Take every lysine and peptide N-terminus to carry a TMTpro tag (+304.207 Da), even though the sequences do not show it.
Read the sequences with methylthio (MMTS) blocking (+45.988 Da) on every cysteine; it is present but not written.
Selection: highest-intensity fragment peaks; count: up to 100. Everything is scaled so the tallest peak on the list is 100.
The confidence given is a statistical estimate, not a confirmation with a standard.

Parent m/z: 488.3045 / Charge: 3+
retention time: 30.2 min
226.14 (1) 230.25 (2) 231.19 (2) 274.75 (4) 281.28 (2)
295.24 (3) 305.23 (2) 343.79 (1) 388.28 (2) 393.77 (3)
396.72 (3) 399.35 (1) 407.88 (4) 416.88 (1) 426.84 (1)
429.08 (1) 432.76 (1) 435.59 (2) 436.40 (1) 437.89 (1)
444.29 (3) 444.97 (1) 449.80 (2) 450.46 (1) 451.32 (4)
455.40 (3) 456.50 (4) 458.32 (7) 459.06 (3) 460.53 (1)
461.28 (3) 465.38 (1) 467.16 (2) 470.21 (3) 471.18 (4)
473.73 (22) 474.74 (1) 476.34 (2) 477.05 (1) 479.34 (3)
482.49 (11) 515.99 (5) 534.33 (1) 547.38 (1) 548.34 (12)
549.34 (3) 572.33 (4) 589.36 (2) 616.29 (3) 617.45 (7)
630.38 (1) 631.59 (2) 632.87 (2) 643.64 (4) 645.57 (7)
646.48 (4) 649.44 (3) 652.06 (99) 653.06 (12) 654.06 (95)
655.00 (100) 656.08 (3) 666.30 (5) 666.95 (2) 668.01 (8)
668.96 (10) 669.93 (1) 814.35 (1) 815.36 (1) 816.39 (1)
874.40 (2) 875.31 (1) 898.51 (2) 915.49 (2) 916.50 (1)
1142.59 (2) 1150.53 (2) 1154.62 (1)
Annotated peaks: y1 at 451.32; y2 at 548.34; y2 2+ at 274.75; y3 at 649.44; y5 at 874.40; b1 at 461.28; b2 2+ at 295.24; b4 2+ at 407.88; b5 at 915.49; b5 2+ at 458.32; b2-NH3 at 572.33; precursor-H2O 3+ at 482.49; y2 13C at 549.34; y5 13C at 875.31; b5 13C at 916.50
Proposed peptide: RQPQTPK
Certainty: fairly high
Molecular formula: C52[13C]14H113N15[15N]4O17
Theoretical neutral mass: 1461.8913 Da
Bond coverage: 5 of 6
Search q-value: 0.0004
Organism: Homo sapiens
Neutral mass: 1461.892 Da
Residues whose order the peaks leave open: P3-Q4

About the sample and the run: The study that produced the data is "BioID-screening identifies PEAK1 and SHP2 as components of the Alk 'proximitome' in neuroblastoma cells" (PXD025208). Species: Homo sapiens. The protease used was trypsin. Instrument: Orbitrap Fusion Lumos (fragmentation by CID). Fragment masses are of low resolution, good to about 0.5 m/z.